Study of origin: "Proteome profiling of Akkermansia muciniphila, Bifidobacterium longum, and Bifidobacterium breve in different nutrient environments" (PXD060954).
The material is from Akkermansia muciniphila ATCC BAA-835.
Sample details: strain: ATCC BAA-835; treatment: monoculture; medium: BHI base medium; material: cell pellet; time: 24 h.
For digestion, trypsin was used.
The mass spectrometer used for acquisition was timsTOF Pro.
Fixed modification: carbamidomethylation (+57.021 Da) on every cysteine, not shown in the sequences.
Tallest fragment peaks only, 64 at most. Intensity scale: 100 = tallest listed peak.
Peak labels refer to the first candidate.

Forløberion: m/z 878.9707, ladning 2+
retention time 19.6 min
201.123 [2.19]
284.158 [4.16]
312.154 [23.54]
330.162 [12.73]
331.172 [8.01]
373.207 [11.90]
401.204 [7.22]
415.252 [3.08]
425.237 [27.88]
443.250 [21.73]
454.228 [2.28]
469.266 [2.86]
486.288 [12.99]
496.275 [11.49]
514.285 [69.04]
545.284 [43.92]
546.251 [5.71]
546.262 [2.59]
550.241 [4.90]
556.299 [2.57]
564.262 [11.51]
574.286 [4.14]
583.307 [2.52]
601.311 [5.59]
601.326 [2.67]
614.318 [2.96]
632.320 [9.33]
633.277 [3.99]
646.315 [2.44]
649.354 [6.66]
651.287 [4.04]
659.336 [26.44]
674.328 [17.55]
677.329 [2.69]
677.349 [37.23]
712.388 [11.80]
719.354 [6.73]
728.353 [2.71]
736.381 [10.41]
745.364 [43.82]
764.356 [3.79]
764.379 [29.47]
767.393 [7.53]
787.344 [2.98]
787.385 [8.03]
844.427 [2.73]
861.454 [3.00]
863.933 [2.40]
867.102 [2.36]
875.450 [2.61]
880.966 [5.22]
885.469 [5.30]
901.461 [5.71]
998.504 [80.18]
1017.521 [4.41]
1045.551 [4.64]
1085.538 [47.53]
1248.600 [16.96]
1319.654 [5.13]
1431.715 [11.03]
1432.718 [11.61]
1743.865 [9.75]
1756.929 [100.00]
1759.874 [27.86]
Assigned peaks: 373.207 y3 +PEK, 486.288 y4 +I, 712.388 y6 +PE, 875.450 b7, 1045.551 b9 +GL, 469.266 y4-NH3, 514.285 b9-H2O 2+, 1756.929 p
Best candidate: KIFEDLEGLPEIPEK
Certainty: very likely, 90%
PTMs: none
Precursor mass error: -1.5 ppm
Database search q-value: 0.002
Source protein: Secreted protein (Amuc_1767, B2UMM9)
Protein's organism: Akkermansia muciniphila
Measured neutral mass: 1755.927 Da